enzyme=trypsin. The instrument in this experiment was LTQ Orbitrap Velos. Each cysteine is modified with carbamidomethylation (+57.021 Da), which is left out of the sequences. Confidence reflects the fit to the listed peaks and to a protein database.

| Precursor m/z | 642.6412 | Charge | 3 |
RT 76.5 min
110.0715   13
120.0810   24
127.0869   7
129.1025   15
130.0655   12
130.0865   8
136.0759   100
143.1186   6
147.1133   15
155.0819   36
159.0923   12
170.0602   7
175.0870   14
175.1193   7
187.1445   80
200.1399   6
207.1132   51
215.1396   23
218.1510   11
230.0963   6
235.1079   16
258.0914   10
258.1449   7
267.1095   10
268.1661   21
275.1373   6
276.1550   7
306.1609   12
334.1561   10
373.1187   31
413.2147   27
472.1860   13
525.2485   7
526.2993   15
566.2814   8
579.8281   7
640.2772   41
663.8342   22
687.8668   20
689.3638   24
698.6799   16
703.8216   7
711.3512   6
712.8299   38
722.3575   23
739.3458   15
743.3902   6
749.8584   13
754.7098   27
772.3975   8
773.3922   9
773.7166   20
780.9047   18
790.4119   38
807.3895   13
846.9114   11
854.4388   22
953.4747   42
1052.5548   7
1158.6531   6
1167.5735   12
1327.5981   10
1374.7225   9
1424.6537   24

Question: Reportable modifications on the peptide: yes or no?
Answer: No modifications to list.

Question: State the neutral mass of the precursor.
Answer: The m/z less the proton mass (1.00728), all multiplied by 3, is 1924.902 Da.

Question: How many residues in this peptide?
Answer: The peptide is 16 residues long.

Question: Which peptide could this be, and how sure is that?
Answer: YAPGLPCDVYTYLHEK
Certainty: 99%

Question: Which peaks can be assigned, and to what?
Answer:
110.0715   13 immonium H
120.0810   24 ?
127.0869   7 internal PG-CO
129.1025   15 y1-H2O
130.0655   12 ?
130.0865   8 y1-NH3
136.0759   100 immonium Y
143.1186   6 ?
147.1133   15 y1
155.0819   36 internal PG
159.0923   12 ?
170.0602   7 ?
175.0870   14 ?
175.1193   7 ?
187.1445   80 ?
200.1399   6 ?
207.1132   51 y3++
215.1396   23 ?
218.1510   11 ?
230.0963   6 internal PC-CO
235.1079   16 b2
258.0914   10 internal PC
258.1449   7 y2-H2O
267.1095   10 internal HE
268.1661   21 internal PGL
275.1373   6 ?
276.1550   7 y2
306.1609   12 ?
334.1561   10 ?
373.1187   31 internal PCD
413.2147   27 y3
472.1860   13 internal PCDV
525.2485   7 internal PGLPC
526.2993   15 y4
566.2814   8 ?
579.8281   7 ?
640.2772   41 internal PGLPCD
663.8342   22 ?
687.8668   20 ?
689.3638   24 y5
698.6799   16 ?
703.8216   7 y11-H2O++
711.3512   6 ?
712.8299   38 y11++
722.3575   23 ?
739.3458   15 ?
743.3902   6 ?
749.8584   13 ?
754.7098   27 ?
772.3975   8 y6-H2O
773.3922   9 ?
773.7166   20 ?
780.9047   18 ?
790.4119   38 y6
807.3895   13 ?
846.9114   11 ?
854.4388   22 ?
953.4747   42 y7
1052.5548   7 ?
1158.6531   6 ?
1167.5735   12 y9
1327.5981   10 y10
1374.7225   9 ?
1424.6537   24 y11